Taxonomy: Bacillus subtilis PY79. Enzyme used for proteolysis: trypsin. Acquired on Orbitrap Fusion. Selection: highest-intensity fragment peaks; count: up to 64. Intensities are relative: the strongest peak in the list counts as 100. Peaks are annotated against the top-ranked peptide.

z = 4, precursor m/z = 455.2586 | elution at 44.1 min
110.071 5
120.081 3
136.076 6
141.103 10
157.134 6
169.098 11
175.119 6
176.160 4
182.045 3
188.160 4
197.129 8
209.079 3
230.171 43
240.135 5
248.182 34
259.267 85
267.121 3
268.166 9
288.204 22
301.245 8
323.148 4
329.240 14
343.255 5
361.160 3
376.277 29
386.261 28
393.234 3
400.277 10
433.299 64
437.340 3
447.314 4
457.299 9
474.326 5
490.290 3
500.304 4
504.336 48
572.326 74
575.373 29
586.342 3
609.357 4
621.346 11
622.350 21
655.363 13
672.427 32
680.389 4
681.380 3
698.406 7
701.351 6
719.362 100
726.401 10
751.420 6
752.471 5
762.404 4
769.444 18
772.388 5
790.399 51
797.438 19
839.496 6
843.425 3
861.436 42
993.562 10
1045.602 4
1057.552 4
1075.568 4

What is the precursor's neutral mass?
Neutral mass = 4 × (m/z − 1.00728) = 1817.005 Da.

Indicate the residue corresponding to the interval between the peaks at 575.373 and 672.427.
Taking the difference yields 97.054, in agreement with proline (P), residue mass 97.053.

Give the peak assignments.
141.103 [int(AP-CO)], 169.098 [int(AP)], 230.171 [whole tag], 240.135 [int(APA)], 301.245 [a1], 329.240 [b1], 376.277 [y1], 400.277 [b2], 433.299 [y2], 457.299 [b3], 504.336 [y3], 572.326 [b4], 575.373 [y4], 655.363 [b5-CH4SO], 672.427 [y5], 701.351 [b5-H2O], 719.362 [b5], 726.401 [b6-CH4SO], 762.404 [a6], 772.388 [b6-H2O], 790.399 [b6], 797.438 [b7-CH4SO], 843.425 [b7-H2O], 861.436 [b7], 1057.552 [b9-H2O], 1075.568 [b9]

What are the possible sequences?
(+229.16)-VAGDM(+15.99)AAITAPAAGK(+229.16) [secure, 99%]

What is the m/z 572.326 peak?
Peak m/z 572.326 -> b4: the first 4 residues (VAGD), charge 1+.

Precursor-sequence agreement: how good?
That is an error of -3.8 ppm, since the calculated m/z is 455.2603.